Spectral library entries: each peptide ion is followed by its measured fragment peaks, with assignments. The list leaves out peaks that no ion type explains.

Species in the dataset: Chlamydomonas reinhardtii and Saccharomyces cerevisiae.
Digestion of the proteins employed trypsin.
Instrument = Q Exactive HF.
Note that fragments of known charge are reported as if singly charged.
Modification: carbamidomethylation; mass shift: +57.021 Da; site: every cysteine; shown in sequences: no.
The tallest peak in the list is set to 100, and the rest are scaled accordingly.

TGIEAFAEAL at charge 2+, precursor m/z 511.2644
84.045	5	imm E-18
86.097	100	imm L/I
102.055	13	imm E
120.081	27	imm F
132.102	46	y1
185.129	5	y2-18
201.087	13	int(EA)
203.139	23	y2
272.162	4	b3
314.170	4	y3-18
348.154	4	int(EAF)
401.201	4	b4
419.190	4	int(EAFA)
472.242	7	b5
601.293	4	b6-18
Match confidence: 99%